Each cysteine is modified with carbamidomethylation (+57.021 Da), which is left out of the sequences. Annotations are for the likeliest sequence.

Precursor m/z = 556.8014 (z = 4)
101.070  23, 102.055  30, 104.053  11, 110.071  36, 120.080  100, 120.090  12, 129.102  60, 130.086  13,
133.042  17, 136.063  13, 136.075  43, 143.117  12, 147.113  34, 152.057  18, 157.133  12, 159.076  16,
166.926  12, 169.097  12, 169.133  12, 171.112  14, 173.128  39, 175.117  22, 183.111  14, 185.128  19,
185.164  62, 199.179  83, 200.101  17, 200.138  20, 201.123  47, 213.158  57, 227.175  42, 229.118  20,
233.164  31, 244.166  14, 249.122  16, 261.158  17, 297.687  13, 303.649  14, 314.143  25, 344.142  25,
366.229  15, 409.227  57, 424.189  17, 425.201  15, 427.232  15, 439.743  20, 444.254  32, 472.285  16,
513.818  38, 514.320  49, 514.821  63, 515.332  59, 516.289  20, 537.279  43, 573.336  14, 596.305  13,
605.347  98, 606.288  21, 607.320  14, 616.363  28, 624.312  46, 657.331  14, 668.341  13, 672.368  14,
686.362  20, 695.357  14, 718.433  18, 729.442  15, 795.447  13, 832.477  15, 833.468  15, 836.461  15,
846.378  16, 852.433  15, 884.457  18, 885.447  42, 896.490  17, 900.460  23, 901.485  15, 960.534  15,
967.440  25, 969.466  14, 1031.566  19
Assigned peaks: 175.117 -> y1 +R, 409.227 -> y3 +PH, 605.347 -> y5 +PV, 718.433 -> y6 +L, 832.477 -> y7 +N, 960.534 -> y8 +Q, 1031.566 -> y9 +A, 516.289 -> y9²⁺, 424.189 -> b5, 537.279 -> b6 +L, 624.312 -> b7 +S, 852.433 -> b9 +LD, 967.440 -> b10 +D, 606.288 -> b7-H2O, 303.649 -> b7-H2O²⁺, 314.143 -> internal AQN, 344.142 -> internal LDD, 101.070 -> imm(Q), 110.071 -> imm(H)
Match: HTGAGLSLDDIIAQNLPVPHR (0.99)
Molecular formula: C97H158N30O30 | Explained intensity: 25% | Bonds covered: 12 of 20 | Neutral mass: 2223.176 Da | Order not shown by the fragments: H1-G5, L8-D9, P17-V18, P19-H20

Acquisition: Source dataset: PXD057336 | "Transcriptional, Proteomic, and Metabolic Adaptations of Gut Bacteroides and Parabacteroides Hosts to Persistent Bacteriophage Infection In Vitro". Digestion protease: trypsin. Fragment spectra were generated by HCD and measured on Orbitrap Exploris 480.